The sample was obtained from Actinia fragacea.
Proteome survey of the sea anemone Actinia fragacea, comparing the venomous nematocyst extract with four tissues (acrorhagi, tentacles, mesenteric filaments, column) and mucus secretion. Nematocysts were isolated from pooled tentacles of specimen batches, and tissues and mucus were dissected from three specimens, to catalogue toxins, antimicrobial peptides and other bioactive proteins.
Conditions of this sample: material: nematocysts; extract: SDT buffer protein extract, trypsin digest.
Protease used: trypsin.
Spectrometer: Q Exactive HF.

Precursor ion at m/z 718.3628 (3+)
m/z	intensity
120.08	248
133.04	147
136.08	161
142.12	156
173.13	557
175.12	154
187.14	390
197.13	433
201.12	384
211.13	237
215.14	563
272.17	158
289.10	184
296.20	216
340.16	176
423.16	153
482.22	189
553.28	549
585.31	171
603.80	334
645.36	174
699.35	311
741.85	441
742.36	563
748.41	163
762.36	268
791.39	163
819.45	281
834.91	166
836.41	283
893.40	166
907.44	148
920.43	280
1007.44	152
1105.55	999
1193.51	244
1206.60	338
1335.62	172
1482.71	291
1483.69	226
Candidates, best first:
#1 ITVGNSVFETPTAHNGAANPR	99%
Explained intensity: 73%; Protein match: Toll-interacting protein-like (LOC116294132, A0A6P8HR13); Measured neutral mass: 2152.067 Da; Residues the ladder does not order: I1-T2, G4-N5, P11-T12, G16-N19
Peaks accounted for:
- 175.12: y1
- 272.17: y2
- 585.31: y6
- 699.35: y7
- 836.41: y8
- 907.44: y9
- 1105.55: y11
- 553.28: y11++
- 1206.60: y12
- 603.80: y12++
- 1335.62: y13
- 1482.71: y14
- 741.85: y14++
- 791.39: y15++
- 834.91: y16++
- 920.43: y18++
- 215.14: b2
- 197.13: b2-H2O
- 296.20: b3-H2O
- 187.14: a2
- 173.13: internal TV-CO
- 201.12: internal TV
- 120.08: immonium F
- 742.36: y14++ isotope